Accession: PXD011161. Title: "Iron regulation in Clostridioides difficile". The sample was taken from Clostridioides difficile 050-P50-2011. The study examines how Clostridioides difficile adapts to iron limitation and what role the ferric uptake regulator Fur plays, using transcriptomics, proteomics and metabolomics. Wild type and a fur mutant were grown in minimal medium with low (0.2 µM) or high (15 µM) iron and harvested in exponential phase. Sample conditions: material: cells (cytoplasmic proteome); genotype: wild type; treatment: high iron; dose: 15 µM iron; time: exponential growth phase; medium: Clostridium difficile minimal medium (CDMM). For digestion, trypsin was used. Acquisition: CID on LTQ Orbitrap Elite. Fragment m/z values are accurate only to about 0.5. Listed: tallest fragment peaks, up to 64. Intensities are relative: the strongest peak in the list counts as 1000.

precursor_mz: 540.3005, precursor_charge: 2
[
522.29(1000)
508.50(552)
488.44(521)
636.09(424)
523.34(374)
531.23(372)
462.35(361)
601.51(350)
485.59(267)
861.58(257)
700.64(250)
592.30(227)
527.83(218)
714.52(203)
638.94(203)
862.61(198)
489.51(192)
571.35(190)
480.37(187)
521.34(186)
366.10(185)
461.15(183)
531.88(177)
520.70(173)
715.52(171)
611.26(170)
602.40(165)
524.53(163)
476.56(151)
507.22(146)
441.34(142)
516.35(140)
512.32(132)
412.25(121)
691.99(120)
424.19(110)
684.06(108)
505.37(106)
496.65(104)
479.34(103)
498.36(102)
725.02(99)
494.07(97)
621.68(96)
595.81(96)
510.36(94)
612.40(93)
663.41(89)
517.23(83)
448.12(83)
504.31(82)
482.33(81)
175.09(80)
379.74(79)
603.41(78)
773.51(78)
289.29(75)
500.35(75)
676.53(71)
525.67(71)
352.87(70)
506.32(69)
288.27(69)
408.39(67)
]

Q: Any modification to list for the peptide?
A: Yes, this peptide carries oxidation on M1 and oxidation on M3.

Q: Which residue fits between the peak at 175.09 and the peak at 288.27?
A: It works out to 113.18, which fits leucine or isoleucine (L/I) (residue mass 113.08).

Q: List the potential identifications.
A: M[+15.9949]AM[+15.9949]LLSLLR
Probability: 99%

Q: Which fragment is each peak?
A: y1 at 175.09, y2 at 288.27, b3 at 366.10, b4-H2O at 461.15, b4 at 479.34, y4 at 488.44, y4 isotope at 489.51, prec-H2O 2+ at 531.23, b5 at 592.30, y5 at 601.51, y5 isotope at 602.40, y6 at 714.52, y7 at 861.58

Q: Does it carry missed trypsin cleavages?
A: Zero.

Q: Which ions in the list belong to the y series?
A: y1, y2, y4, y5, y6 and y7.

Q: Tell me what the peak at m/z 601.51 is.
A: The ion y5 gives the peak at m/z 601.51; it corresponds to the last 5 residues (LSLLR), charge 1+.